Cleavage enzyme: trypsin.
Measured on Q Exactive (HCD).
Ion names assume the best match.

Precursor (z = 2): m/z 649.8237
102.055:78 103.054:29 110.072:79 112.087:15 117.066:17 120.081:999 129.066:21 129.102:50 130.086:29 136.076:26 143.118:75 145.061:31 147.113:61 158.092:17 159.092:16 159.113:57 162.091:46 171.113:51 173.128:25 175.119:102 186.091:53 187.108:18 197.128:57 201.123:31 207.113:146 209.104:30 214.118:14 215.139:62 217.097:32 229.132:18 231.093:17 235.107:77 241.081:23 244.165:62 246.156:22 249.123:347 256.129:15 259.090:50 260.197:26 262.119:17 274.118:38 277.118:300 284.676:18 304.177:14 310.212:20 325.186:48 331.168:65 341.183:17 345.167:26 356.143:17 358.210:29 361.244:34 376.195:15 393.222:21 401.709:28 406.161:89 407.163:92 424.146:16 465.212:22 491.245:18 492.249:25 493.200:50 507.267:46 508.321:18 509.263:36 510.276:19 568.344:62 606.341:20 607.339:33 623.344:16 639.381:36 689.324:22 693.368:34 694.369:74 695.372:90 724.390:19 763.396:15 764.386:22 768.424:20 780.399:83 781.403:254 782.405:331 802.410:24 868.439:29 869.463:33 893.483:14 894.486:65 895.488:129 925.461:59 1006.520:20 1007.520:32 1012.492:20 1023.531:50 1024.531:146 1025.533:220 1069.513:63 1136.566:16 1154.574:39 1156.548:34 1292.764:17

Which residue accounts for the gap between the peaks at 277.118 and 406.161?
The gap comes to 129.043. The residue that fits is glutamate (E), residue mass 129.043.

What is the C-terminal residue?
R, arginine.

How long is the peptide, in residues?
11 residues long.

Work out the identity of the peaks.
120.08	imm(F)
249.12	a2
277.12	b2
175.12	y1
406.16	b3
780.40	y7
102.06	imm(E)
507.27	y4
693.37	y6
246.16	y2
393.22	y3
606.34	y5
229.13	y2-NH3
158.09	y1-NH3
112.09	imm(R-NH3)
376.20	y3-NH3
893.48	y8

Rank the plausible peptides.
FEEISSVNFAR [99%]

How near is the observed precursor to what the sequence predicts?
+2.0 ppm, based on a calculated m/z of 649.8224.

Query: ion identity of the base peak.
The annotation at m/z 120.081 is imm(F), which stands for the immonium ion of phenylalanine.

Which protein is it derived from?
FACT complex subunit Ssrp1 (Ssrp, Q05344), residues 371 to 381.

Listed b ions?
b2 and b3.